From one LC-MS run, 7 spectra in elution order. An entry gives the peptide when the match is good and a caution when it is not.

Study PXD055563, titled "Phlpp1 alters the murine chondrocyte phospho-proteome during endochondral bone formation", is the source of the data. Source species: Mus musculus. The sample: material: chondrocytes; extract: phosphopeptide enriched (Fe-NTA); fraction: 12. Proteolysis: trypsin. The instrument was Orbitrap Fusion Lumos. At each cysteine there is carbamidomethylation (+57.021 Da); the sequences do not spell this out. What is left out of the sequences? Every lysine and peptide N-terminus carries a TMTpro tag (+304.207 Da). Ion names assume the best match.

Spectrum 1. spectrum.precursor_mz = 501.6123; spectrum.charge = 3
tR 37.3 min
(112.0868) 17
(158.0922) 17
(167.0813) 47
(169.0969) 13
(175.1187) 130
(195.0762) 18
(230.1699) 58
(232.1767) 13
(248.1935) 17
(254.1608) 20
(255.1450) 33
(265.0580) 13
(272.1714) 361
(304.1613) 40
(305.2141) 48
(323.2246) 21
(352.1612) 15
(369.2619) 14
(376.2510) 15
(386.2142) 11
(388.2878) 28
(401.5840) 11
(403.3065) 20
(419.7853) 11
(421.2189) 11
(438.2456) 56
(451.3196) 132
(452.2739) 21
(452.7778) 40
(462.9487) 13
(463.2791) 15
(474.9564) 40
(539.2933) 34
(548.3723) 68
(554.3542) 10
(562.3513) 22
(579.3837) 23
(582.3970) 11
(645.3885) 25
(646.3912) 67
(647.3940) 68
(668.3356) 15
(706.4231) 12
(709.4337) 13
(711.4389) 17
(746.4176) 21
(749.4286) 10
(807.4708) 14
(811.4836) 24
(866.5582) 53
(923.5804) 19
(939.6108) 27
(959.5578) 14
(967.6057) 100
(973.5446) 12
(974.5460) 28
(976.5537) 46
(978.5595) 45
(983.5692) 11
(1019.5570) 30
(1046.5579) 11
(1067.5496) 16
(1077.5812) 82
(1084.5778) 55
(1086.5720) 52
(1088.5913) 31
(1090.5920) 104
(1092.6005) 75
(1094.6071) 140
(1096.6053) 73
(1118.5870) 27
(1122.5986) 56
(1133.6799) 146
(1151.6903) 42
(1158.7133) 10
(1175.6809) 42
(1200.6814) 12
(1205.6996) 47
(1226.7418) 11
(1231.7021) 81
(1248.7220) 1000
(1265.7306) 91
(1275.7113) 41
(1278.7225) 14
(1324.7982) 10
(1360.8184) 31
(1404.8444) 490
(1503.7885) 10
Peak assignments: 175.12 [y1+ +R] | 272.17 [y2+ +P] | 369.26 [b1++ +K] | 866.56 [b2+ +E] | 967.61 [b3+ +T] | 158.09 [y1-NH3+] | 254.16 [y2-H2O+] | 255.15 [y2-NH3+] | 438.25 [y4-H3PO4+] | 539.29 [y5-H3PO4+] | 668.34 [y6-H3PO4+] | 1133.68 [b5-H3PO4+] | 939.61 [a3+] | 112.09 [R-NH3 immonium] | 305.21 [tag ion]
Top hit: KETPS[Phospho]PR, 99%

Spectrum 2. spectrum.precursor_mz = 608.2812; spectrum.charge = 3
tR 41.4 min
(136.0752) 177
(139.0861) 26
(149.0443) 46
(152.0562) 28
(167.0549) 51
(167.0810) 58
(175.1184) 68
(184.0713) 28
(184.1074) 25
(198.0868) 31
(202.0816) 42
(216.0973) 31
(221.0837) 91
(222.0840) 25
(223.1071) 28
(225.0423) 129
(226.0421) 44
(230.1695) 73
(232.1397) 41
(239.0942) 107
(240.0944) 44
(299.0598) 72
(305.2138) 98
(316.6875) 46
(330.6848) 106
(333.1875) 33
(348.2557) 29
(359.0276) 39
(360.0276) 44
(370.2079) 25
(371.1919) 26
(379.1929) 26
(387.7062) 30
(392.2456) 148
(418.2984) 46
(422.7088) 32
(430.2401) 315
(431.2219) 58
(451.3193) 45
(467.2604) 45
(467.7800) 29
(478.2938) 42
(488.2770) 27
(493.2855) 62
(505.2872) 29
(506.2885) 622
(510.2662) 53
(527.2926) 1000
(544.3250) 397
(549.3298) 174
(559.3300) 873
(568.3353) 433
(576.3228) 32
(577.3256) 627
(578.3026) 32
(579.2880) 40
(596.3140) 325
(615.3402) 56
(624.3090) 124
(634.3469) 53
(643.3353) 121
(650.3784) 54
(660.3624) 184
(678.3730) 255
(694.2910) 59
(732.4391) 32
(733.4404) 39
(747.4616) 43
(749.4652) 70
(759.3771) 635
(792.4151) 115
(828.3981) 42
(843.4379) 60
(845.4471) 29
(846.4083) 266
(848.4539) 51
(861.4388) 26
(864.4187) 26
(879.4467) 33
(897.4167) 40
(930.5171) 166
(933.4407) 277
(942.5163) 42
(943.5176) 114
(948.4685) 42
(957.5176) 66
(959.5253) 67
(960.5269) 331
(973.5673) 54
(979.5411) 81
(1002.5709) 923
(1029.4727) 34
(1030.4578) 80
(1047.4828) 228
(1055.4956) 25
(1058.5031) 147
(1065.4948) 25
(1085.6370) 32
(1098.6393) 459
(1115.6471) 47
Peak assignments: 175.12 [y1+ +R] | 232.14 [y2+ +G] | 333.19 [y3+ +T] | 430.24 [y4+ +P] | 527.29 [y5+ +P] | 694.29 [y6+ +S[Phospho]] | 392.25 [b1+ +S] | 506.29 [b2+ +N] | 577.33 [b3+ +A] | 678.37 [b4+ +T] | 792.42 [b5+ +N] | 879.45 [b6+ +S] | 510.27 [y5-NH3+] | 596.31 [y6-H3PO4+] | 759.38 [y7-H3PO4+] | 846.41 [y8-H3PO4+] | 933.44 [y9-H3PO4+] | 1047.48 [y10-H3PO4+] | 488.28 [b2-H2O+] | 660.36 [b4-H2O+] | 861.44 [b6-H2O+] | 948.47 [b7-H2O+] | 478.29 [a2+] | 549.33 [a3+] | 650.38 [a4+] | 184.07 [int NS-H2O] | 198.09 [int TN-H2O] | 202.08 [int NS] | 216.10 [int TN] | 136.08 [Y immonium] | 305.21 [tag ion]
Top hit: SNATNSSYS[Phospho]PPTGR, 99%

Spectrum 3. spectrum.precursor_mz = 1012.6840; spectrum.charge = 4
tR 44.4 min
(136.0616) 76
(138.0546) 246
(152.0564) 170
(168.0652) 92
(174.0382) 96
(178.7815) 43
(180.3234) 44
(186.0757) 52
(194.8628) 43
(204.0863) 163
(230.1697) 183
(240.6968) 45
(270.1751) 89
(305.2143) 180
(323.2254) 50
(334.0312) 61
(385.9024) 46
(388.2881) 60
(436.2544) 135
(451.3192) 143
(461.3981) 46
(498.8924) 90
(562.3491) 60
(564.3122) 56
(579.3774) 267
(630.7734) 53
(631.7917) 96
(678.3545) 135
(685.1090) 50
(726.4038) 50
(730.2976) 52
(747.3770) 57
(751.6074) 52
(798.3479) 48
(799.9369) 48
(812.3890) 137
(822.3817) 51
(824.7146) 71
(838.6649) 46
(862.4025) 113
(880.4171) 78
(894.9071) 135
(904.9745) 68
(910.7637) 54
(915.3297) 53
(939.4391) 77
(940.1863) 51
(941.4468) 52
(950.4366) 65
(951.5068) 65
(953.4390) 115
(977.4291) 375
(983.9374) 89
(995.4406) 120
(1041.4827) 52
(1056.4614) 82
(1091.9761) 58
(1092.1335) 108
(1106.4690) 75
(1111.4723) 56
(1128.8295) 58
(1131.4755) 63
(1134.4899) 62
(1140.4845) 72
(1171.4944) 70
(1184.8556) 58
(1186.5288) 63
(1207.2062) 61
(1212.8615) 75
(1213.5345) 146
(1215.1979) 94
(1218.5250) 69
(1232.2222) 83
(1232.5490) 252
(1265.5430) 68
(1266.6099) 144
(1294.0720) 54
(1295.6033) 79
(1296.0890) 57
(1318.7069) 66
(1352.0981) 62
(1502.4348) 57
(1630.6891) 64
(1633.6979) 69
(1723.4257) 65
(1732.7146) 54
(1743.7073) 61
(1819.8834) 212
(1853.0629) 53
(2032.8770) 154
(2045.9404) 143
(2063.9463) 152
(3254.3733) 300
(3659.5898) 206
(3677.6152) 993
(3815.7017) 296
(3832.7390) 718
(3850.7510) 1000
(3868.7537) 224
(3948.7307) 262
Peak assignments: 451.32 [y1+ +K] | 579.38 [y2+ +Q] | 951.51 [y5+ +EQD] | 1266.61 [y8+ +GEE] | 2032.88 [y14+] | 436.25 [b1+ +M] | 564.31 [b2+ +Q] | 678.35 [b3+ +N] | 562.35 [y2-NH3+] | 1819.88 [y13-H3PO4+] | 2063.95 [y15-H3PO4+] | 1295.60 [y20-H3PO4++] | 747.38 [b4-H3PO4+] | 862.40 [b5-H3PO4+] | 977.43 [b6-H3PO4+] | 1106.47 [b7-H3PO4+] | 631.79 [b8-H3PO4++] | 894.91 [b13-H3PO4++] | 305.21 [tag ion]
Top hit: MQNS[Phospho]DDERPQVSDEDGRRS[Phospho]DGEEEQDQK, 85%; or MQNS[Phospho]DDERPQVS[Phospho]DEDGRRSDGEEEQDQK, 10%
The peaks do not settle the modification site.

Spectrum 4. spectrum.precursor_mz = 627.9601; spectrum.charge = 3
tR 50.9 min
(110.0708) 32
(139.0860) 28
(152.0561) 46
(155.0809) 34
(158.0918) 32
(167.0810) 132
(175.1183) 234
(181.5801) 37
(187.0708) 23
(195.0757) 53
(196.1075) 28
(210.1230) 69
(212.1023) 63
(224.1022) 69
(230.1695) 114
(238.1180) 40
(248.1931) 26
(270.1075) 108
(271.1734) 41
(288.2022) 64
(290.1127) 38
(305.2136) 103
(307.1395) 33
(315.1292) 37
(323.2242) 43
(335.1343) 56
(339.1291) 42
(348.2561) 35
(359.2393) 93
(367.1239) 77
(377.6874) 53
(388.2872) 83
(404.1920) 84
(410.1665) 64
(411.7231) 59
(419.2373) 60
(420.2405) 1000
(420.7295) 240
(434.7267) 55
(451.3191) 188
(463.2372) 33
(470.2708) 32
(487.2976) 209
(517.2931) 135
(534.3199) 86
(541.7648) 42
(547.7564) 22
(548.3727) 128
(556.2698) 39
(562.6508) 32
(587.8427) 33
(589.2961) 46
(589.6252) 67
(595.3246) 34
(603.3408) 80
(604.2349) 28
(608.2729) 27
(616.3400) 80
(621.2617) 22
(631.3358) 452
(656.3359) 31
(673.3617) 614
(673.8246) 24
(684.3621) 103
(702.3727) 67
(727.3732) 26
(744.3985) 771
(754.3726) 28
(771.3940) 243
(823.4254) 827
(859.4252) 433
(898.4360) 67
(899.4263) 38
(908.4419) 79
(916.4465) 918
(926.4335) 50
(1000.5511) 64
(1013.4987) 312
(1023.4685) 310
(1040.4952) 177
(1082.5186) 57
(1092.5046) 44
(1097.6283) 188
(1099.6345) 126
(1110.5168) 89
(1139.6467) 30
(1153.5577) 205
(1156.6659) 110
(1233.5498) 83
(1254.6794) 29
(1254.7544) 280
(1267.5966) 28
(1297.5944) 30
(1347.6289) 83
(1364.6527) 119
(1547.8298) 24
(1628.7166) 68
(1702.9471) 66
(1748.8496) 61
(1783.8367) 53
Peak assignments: 175.12 [y1+ +R] | 288.20 [y2+ +I] | 359.24 [y3+ +A] | 487.30 [y4+ +Q] | 616.34 [y5+ +E] | 673.36 [y6+ +G] | 744.40 [y7+ +A] | 859.43 [y8+ +D] | 916.45 [y9+ +G] | 1013.50 [y10+ +P] | 420.24 [b1+ +D] | 517.29 [b2+ +P] | 631.34 [b3+ +N] | 702.37 [b4+ +A] | 158.09 [y1-NH3+] | 271.17 [y2-NH3+] | 470.27 [y4-NH3+] | 656.34 [y6-NH3+] | 727.37 [y7-NH3+] | 898.44 [y9-H2O+] | 899.43 [y9-NH3+] | 1082.52 [y11-H3PO4+] | 541.76 [y11-H3PO4++] | 1153.56 [y12-H3PO4+] | 1267.60 [y13-H3PO4+] | 1364.65 [y14-H3PO4+] | 684.36 [b4-H2O+] | 771.39 [b5-H3PO4+] | 1040.50 [b8-H3PO4+] | 1297.59 [b11-H3PO4+] | 603.34 [a3+] | 155.08 [int PG] | 187.07 [int DA] | 212.10 [int PN] | 270.11 [int PGD] | 315.13 [int GEQ] | 305.21 [tag ion]
Top hit: DPNAS[Phospho]PGDAGEQAIR, 99%

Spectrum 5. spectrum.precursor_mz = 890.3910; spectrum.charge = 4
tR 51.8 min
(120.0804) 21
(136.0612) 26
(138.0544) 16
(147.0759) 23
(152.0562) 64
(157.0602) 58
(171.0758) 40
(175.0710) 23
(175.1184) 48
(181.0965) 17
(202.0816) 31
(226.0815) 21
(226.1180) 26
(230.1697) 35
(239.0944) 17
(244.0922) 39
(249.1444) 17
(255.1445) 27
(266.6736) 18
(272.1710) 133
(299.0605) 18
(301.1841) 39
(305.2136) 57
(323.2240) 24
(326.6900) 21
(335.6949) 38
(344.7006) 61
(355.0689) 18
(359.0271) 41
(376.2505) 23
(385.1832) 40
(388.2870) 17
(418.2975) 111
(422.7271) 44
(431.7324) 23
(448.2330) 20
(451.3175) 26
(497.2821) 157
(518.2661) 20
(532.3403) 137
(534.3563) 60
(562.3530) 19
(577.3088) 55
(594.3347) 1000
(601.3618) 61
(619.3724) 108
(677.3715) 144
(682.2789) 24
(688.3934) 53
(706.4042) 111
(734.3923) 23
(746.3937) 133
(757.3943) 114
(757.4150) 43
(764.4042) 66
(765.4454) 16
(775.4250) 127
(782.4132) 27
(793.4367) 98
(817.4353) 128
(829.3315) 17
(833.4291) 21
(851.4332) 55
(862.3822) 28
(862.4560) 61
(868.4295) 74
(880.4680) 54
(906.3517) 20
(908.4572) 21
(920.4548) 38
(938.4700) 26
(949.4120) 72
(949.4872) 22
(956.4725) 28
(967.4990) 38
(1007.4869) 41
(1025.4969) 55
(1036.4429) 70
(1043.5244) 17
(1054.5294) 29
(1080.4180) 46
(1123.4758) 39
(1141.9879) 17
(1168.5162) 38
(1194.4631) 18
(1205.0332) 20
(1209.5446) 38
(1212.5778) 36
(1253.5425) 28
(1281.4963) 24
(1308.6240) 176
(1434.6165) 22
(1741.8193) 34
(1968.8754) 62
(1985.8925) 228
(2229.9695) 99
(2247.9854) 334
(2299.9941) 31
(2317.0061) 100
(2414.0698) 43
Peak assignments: 175.12 [y1+ +R] | 272.17 [y2+ +P] | 497.28 [y4+ +PQ] | 249.14 [y4++] | 594.33 [y5+ +P] | 862.38 [y7+ +ST[Phospho]] | 949.41 [y8+ +S] | 1036.44 [y9+ +S] | 1123.48 [y10+ +S] | 418.30 [b1+ +L] | 532.34 [b2+ +N] | 619.37 [b3+ +S] | 706.40 [b4+ +S] | 793.44 [b5+ +S] | 880.47 [b6+ +S] | 967.50 [b7+ +S] | 1054.53 [b8+ +S] | 1741.82 [b14+] | 1985.89 [b16+ +ED] | 2247.99 [b18+ +FD] | 255.14 [y2-NH3+] | 577.31 [y5-NH3+] | 677.37 [y6-H3PO4+] | 764.40 [y7-H3PO4+] | 851.43 [y8-H3PO4+] | 938.47 [y9-H3PO4+] | 1025.50 [y10-H3PO4+] | 601.36 [b3-H2O+] | 688.39 [b4-H2O+] | 775.43 [b5-H2O+] | 862.46 [b6-H2O+] | 949.49 [b7-H2O+] | 1968.88 [b16-NH3+] | 2229.97 [b18-H2O+] | 2317.01 [b19-H2O+] | 1253.54 [b21-NH3++] | 765.45 [a5+] | 147.08 [int SS-CO] | 157.06 [int SS-H2O] | 175.07 [int SS] | 202.08 [int NS] | 226.08 [int NE-H2O] | 226.12 [int PQ] | 244.09 [int NE] | 120.08 [F immonium] | 305.21 [tag ion]
Top hit: LNSSSSSSNSSNEREDFDSTSSSST[Phospho]PPQPR, 90%

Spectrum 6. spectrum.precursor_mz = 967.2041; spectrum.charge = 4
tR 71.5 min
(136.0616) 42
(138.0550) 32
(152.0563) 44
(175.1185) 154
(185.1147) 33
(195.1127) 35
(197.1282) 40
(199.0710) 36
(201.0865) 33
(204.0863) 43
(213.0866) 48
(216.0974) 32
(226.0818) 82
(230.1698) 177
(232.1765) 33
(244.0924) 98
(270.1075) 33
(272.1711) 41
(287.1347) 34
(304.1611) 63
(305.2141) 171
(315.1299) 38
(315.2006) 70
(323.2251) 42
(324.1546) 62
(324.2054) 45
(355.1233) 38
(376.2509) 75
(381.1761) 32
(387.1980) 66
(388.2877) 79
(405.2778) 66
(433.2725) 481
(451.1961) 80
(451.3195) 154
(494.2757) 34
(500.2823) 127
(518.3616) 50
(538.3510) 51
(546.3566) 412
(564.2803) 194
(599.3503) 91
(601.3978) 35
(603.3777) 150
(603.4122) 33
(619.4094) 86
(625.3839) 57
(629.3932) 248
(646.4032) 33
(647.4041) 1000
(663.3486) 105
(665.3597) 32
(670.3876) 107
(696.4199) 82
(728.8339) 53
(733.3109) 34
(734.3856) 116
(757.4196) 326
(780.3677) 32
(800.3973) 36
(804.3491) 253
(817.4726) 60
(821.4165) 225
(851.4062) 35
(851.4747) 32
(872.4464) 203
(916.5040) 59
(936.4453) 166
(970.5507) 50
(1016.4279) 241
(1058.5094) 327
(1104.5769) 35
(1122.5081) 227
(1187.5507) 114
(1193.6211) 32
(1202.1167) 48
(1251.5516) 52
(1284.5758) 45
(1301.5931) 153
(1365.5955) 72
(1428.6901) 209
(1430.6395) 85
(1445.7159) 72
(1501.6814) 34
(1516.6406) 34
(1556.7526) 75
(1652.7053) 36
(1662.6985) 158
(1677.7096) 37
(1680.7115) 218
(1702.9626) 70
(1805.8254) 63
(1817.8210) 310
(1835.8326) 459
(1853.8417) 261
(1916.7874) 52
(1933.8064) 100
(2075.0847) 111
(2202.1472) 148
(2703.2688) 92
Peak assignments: 175.12 [y1+ +R] | 304.16 [y2+ +E] | 451.20 [y3+ +M[Oxidation]] | 564.28 [y4+ +L] | 663.35 [y5+ +V] | 734.39 [y6+ +A] | 821.42 [y7+ +S] | 936.45 [y8+ +D] | 1122.51 [y10+ +GE] | 1251.55 [y11+ +E] | 1365.60 [y12+ +N] | 433.27 [b1+ +Q] | 546.36 [b2+ +L] | 647.40 [b3+ +T] | 970.55 [b6+ +PPE] | 817.47 [b10++] | 287.13 [y2-NH3+] | 387.20 [y3-CH4SO+] | 500.28 [y4-CH4SO+] | 599.35 [y5-CH4SO+] | 670.39 [y6-CH4SO+] | 757.42 [y7-CH4SO+] | 872.45 [y8-CH4SO+] | 1058.51 [y10-CH4SO+] | 1187.55 [y11-CH4SO+] | 1301.59 [y12-CH4SO+] | 1430.64 [y13-CH4SO+] | 1501.68 [y14-CH4SO+] | 629.39 [b3-H2O+] | 1702.96 [b11-H3PO4+] | 916.50 [b12-H3PO4++] | 2075.08 [b14-H3PO4+] | 1202.12 [b17-H3PO4++] | 405.28 [a1+] | 518.36 [a2+] | 619.41 [a3+] | 315.13 [int DQA] | 324.15 [int PPE] | 381.18 [int PPEG] | 305.21 [tag ion]
Top hit: QLTPPEGSSKS[Phospho]EQDQAENEGEDSAVLM[Oxidation]ER, 85%; or QLTPPEGS[Phospho]SKSEQDQAENEGEDSAVLM[Oxidation]ER, 10%; or QLTPPEGSS[Phospho]KSEQDQAENEGEDSAVLM[Oxidation]ER, 5%
The peaks do not settle the modification site.

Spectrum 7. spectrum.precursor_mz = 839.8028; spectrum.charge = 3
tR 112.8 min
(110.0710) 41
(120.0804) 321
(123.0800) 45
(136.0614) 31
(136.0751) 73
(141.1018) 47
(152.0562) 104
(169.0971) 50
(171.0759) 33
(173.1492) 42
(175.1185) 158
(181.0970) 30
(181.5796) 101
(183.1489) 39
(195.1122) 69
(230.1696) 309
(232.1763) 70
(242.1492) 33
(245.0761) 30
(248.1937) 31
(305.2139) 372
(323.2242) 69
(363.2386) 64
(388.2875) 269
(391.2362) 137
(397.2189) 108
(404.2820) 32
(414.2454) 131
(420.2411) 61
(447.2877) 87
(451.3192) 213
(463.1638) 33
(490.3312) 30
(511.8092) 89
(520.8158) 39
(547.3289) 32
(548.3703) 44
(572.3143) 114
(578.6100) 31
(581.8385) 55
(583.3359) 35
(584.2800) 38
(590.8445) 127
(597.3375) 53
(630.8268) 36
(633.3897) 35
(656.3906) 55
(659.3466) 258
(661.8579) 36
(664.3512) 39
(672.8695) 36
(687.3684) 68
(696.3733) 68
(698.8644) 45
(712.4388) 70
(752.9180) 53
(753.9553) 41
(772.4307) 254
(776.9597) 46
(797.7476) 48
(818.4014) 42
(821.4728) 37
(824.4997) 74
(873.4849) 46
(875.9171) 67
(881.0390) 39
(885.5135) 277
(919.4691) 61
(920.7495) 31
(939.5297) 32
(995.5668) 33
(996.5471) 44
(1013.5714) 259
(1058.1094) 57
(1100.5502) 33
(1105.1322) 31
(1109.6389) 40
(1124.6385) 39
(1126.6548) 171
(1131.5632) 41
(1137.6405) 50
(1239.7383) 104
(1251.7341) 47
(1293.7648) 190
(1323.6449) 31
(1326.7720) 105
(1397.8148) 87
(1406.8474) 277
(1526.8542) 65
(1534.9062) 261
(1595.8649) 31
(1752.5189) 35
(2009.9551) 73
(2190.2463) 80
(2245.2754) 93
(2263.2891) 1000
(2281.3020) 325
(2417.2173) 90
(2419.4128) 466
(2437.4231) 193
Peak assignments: 175.12 [y1+ +R] | 414.25 [y4+ +PAA] | 572.31 [y6+ +GT] | 659.35 [y7+ +S] | 772.43 [y8+ +L] | 885.51 [y9+ +L] | 1013.57 [y10+ +Q] | 1126.65 [y11+ +L] | 1239.74 [y12+ +L] | 1326.77 [y13+ +S] | 1397.81 [y14+ +A] | 1526.85 [y15+ +E] | 696.37 [b7++] | 752.92 [b8++ +L] | 873.48 [b10++ +QL] | 397.22 [y4-NH3+] | 995.57 [y10-H2O+] | 996.55 [y10-NH3+] | 1109.64 [y11-NH3+] | 1595.86 [y16-H3PO4+] | 447.29 [b3-H3PO4++] | 511.81 [b4-H3PO4++] | 547.33 [b5-H3PO4++] | 590.84 [b6-H3PO4++] | 630.83 [b6-H2O++] | 1293.76 [b7-H3PO4+] | 687.37 [b7-H2O++] | 1406.85 [b8-H3PO4+] | 1534.91 [b9-H3PO4+] | 824.50 [b10-H3PO4++] | 881.04 [b11-H3PO4++] | 305.21 [tag ion]
Top hit: SKS[Phospho]EASLLQLLSGTPAAR, 50%; or S[Phospho]KSEASLLQLLSGTPAAR, 50%
The peaks do not settle the modification site.